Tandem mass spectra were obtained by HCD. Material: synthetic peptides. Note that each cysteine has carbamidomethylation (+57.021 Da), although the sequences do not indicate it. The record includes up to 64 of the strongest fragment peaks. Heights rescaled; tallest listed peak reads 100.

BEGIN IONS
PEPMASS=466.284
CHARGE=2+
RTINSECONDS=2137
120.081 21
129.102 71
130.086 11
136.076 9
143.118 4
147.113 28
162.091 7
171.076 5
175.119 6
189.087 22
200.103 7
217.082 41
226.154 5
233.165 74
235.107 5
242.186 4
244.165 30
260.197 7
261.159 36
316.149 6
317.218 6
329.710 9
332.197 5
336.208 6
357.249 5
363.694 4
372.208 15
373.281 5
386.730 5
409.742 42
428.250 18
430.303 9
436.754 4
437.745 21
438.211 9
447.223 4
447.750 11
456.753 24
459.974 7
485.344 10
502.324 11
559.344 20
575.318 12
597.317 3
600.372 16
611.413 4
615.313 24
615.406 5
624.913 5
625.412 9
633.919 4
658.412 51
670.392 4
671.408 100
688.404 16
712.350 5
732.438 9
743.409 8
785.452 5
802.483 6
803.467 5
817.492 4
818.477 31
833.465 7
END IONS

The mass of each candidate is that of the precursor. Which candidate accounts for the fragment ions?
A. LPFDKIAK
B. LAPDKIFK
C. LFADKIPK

Answer: C
Matched b and y ions: 4 for A, 4 for B and 15 for C.

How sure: 99%
Fragment ions: 120.081 immonium F, 129.102 y1-H2O, 130.086 y1-NH3, 147.113 y1, 226.154 y2-H2O, 233.165 a2, 242.186 int. KI, 244.165 y2, 261.159 b2, 332.197 b3, 336.208 y6^2, 357.249 y3, 409.742 y7^2, 428.250 int. ADKI, 447.223 b4, 485.344 y4, 575.318 b5, 600.372 y5, 670.392 b6-H2O, 671.408 y6, 688.404 b6, 785.452 b7, 818.477 y7